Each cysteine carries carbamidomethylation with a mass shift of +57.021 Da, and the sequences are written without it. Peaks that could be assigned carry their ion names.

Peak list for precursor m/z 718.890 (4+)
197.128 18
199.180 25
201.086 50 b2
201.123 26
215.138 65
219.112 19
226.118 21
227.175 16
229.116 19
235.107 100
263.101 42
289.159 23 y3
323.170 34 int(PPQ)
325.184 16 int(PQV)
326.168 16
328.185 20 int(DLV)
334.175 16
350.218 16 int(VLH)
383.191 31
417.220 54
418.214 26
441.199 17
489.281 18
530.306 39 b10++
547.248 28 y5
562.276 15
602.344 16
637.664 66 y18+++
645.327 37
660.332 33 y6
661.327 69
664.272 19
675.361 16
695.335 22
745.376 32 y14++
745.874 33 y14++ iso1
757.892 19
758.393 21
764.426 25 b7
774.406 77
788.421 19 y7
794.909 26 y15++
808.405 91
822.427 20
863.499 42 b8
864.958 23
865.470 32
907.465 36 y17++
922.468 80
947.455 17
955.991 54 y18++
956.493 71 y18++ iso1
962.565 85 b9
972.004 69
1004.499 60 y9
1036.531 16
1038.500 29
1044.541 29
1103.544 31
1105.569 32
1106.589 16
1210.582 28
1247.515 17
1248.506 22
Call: AEITVLHVVPPQVSADLVSEKLEEGGR
Assignment confidence: 90%
Elemental formula: C126H210N34O42 | Monoisotopic mass: 2871.5342 Da | Bond coverage: 12 of 26 | Neutral mass: 2871.531 Da | Order not fixed by the main ion series: A1-E2, I3-H7, P11-Q12, S14-V18, S19-E20, G25-R27

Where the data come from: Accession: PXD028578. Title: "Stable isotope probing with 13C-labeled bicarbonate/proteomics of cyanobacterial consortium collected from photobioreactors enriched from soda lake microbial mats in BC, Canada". Experimental condition: organism: cyanobacterial consortium (Candidatus Phormidium alkaliphilum with heterotrophic bacteria); material: cell pellet; treatment: 13C-bicarbonate (2% 13C); setting: stirred photobioreactor, 16:8 h light:dark. The proteins were cleaved with trypsin. Precursors were fragmented using HCD; instrument: Q Exactive.